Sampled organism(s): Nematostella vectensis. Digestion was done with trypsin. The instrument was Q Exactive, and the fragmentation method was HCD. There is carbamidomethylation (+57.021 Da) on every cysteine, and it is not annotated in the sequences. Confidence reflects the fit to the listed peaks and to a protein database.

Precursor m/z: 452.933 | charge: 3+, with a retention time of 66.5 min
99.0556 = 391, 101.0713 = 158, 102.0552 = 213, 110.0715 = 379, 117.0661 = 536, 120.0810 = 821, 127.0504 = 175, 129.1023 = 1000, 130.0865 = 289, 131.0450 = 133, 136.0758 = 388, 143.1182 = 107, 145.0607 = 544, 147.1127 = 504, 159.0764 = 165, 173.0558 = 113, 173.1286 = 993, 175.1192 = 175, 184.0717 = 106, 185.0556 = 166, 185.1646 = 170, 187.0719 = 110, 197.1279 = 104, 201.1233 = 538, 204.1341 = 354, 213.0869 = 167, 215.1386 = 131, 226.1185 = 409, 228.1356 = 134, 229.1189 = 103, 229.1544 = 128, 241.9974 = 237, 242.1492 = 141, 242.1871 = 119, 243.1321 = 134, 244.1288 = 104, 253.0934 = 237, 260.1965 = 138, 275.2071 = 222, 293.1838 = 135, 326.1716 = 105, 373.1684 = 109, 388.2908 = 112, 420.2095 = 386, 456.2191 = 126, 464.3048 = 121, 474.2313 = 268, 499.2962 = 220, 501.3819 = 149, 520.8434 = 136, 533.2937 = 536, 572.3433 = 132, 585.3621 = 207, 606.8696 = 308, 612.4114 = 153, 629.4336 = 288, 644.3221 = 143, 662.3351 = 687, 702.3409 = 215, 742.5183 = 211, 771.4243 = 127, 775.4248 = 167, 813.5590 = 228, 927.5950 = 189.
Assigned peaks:
101.07	immonium Q
117.07	a2+
127.05	b2-H2O+
129.10	y1-H2O+
130.09	y1-NH3+
145.06	b2+
147.11	y1+
184.07	b3-H2O+
275.21	y2+
373.17	int. SGDL
388.29	y3+
464.30	y8++
501.38	y4+
520.84	y9++
606.87	y11++
612.41	y5-NH3+
629.43	y5+
742.52	y6+
813.56	y7+
927.60	y8+
Interpretation: GSGDLNAIQIIKK
Chance of being right: 99%
Next best: none in contention
Modified residues: none | Molecular formula: C59H105N17O19 | Calculated mass: 1355.7773 Da | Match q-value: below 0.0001 | Precursor neutral mass: 1355.777 Da | Order not fixed by the main ion series: G1-S2, G3-D4